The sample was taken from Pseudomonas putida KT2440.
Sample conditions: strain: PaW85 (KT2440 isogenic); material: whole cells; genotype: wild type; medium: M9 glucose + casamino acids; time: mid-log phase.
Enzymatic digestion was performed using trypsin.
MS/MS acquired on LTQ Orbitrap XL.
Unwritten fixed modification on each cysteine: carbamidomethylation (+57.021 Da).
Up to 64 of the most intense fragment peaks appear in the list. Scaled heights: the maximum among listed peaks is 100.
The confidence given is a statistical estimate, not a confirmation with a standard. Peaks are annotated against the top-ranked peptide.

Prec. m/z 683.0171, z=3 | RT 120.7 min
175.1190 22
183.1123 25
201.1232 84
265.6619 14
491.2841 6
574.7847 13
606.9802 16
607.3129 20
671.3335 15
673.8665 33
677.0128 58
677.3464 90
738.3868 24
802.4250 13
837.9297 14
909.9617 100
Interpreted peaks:
175.1190  y1 +R
491.2841  y8^2+
673.8665  y11^2+ +HLD
738.3868  y12^2+ +E
802.4250  y13^2+ +Q
837.9297  y14^2+ +A
909.9617  y16^2+ +GS
606.9802  y16^3+
201.1232  a2
677.0128  precursor-H2O^3+
677.3464  precursor-NH3^3+
607.3129  y16^3+ M+1
Peptide call: EVGSAQEHLDSIEAHLRR, probability 90%
Modifications: none; Chemical formula: C85H139N29O30; Precursor error: +2.5 ppm; Matched intensity: 88%; Cleavages seen: 7 of 17; From protein: Glucose-6-phosphate 1-dehydrogenase (zwfA, Q88P31); Organism: Pseudomonas putida